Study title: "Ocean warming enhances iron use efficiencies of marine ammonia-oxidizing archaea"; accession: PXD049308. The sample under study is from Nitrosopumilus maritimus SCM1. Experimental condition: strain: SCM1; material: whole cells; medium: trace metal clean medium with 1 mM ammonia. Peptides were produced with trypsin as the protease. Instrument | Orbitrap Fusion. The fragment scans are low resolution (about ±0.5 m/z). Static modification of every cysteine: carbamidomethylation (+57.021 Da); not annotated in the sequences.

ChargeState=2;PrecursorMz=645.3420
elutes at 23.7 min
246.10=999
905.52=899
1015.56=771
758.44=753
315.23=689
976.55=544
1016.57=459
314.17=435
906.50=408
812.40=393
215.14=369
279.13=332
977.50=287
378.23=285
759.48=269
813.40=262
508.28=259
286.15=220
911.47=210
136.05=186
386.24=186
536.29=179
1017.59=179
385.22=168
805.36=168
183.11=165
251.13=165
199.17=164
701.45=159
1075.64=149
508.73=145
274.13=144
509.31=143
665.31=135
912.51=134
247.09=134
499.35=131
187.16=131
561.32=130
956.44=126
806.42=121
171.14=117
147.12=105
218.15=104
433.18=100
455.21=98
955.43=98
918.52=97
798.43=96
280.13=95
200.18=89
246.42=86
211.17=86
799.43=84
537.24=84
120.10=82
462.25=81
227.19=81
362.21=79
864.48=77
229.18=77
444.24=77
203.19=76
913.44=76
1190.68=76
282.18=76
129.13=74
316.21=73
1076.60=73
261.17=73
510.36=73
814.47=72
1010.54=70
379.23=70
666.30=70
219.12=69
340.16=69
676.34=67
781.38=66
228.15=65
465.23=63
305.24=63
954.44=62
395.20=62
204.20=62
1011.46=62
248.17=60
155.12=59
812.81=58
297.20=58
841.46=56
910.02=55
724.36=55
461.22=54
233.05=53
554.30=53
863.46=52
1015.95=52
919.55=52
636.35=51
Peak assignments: 120.10 immonium F | 129.13 y1-H2O | 147.12 y1 | 187.16 a2 | 215.14 b2 | 218.15 y2 | 286.15 a3 | 314.17 b3 | 315.23 y3 | 385.22 b4 | 386.24 y4 | 499.35 y5 | 561.32 a6 | 636.35 precursor-H2O(2+) | 676.34 b7 | 701.45 y7 | 758.44 y8 | 759.48 y8+i | 905.52 y9 | 906.50 y9+i | 976.55 y10 | 977.50 y10+i | 1075.64 y11 | 1076.60 y11+i | 1190.68 y12
Interpretation: VDVAFGSDIAPAK
Confidence: 99%
Chemical formula: C58H92N14O19
Precursor error: +2.4 ppm
Backbone bonds with an ion: 12 of 12
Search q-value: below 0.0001
Protein match: Phosphonate ABC transporter, periplasmic phosphonate-binding protein (Nmar_0875, A9A1D6)
Residues: 253-265
Order not shown by the fragments: none